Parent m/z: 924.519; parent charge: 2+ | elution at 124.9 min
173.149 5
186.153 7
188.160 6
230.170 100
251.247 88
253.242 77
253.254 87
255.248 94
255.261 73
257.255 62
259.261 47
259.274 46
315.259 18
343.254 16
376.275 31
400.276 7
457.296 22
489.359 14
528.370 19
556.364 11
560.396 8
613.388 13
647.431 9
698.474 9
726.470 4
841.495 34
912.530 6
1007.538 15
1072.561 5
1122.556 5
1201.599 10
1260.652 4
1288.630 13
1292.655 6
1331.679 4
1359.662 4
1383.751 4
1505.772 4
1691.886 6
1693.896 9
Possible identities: {"[TMT6plex]-LGGVGLDAC[Carbamidomethyl]ESAIK[TMT6plex]": "99%"}
PTMs: a TMT 6/10/11-plex tag on the N-terminus, carbamidomethylation on C9 and a TMT 6/10/11-plex tag on K14
Elemental formula: C74[13C]8H140N18[15N]2O25S
Calculated mass: 1847.0228 Da
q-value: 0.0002
Source protein: Receptor ligand binding region domain-containing protein (MGAL_10B090622, A0A8B6HC44)
Residues: 1545-1558
Taxon: Mytilus galloprovincialis
Observed mass: 1847.023 Da
Stretches of unproven order: none
Fragment annotation: cleaved tag at 230.170 | b7 at 841.495 | y1 at 376.275 | b3 at 457.296 | a4 at 528.370 | a1 at 315.259 | b1 at 343.254 | y7 at 1007.538 | y2 at 489.359 | b5 at 613.388 | b11 at 1288.630 | b4 at 556.364 | b10 at 1201.599 | y4 at 647.431 | a6 at 698.474 | y3 at 560.396 | b2 at 400.276 | b8 at 912.530 | y10 at 1292.655 | y8 at 1122.556 | b9 at 1072.561 | y13 at 1505.772 | b12 at 1359.662 | a12 at 1331.679 | b6 at 726.470

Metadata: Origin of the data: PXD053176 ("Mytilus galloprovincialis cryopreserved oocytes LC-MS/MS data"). Material from Mytilus galloprovincialis was analysed. Sample conditions: material: oocytes; multiplexed conditions: seawater control, DMSO 1.5 M, ethylene glycol 1.5 M, each cryoprotectant with flash freezing or monitored slow freezing; fraction: 5. The protease here was trypsin. Spectra from LTQ Orbitrap Elite.